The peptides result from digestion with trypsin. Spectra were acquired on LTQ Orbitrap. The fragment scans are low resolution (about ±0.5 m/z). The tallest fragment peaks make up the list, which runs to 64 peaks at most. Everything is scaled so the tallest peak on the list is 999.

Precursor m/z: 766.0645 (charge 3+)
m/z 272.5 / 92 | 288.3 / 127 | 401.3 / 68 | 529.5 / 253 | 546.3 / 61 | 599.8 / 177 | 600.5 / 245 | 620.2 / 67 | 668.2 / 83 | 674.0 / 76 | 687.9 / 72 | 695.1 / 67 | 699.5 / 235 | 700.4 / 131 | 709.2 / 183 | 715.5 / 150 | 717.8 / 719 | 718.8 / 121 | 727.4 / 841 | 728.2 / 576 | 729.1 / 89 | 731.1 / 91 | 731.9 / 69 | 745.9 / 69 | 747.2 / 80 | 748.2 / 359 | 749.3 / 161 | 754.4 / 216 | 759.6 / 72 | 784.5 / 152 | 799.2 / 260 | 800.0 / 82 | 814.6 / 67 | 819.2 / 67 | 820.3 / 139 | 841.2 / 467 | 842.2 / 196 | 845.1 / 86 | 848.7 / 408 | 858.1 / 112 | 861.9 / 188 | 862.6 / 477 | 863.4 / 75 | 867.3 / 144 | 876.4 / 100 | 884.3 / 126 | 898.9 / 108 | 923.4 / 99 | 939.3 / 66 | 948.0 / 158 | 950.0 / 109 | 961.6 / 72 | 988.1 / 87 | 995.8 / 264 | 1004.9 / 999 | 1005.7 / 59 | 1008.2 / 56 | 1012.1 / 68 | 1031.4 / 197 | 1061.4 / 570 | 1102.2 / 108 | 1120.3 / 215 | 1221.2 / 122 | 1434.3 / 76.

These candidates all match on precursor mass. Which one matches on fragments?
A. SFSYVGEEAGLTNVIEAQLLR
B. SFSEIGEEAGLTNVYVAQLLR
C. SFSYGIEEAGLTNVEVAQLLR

Answer: B
A count of matched b and y ions gives 9 for A, 17 for B and 8 for C.

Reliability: 99%
Peak assignments:
y2: 288.3
y3: 401.3
y4: 529.5
y5: 600.5
y6: 699.5
y7: 862.6
y8: 961.6
y12²⁺: 674.0
y16²⁺: 867.3
y17²⁺: 923.4
y18²⁺: 988.1
y19²⁺: 1031.4
b13²⁺: 668.2
b14²⁺: 717.8
b16²⁺: 848.7
b17²⁺: 884.3
b19²⁺: 1004.9
b20²⁺: 1061.4
y16-H2O²⁺: 858.1
b5-H2O: 546.3
y6+i: 700.4
y7+i: 863.4